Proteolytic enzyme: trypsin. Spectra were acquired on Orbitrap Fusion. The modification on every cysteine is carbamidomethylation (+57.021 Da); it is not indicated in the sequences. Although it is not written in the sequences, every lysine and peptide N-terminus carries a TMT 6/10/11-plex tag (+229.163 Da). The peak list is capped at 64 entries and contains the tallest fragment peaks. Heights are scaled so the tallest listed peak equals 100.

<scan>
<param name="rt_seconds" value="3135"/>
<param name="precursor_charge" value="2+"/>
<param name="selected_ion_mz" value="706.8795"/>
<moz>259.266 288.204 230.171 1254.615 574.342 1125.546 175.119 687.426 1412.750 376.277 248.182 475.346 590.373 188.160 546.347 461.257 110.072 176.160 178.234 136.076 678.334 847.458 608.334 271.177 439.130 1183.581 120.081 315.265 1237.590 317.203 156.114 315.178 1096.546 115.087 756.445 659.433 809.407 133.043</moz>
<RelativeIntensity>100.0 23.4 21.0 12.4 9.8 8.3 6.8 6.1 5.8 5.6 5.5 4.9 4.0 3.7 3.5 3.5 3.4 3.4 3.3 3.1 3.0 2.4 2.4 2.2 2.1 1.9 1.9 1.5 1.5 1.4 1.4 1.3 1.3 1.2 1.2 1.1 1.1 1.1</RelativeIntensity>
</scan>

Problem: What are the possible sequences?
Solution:
* SSGLICYDIR - very likely

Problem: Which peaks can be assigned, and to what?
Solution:
ion	m/z
y2	288.204
cleaved tag	230.171
b4	574.342
b8	1125.546
y1	175.119
b5	687.426
prec	1412.750
a4	546.347
b3	461.257
imm Y	136.076
b6	847.458
y2-NH3	271.177
internal CYD	439.130
b1	317.203
y9	1096.546
a5	659.433
imm C(cam)	133.043

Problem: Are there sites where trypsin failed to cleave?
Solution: Missed sites: 0.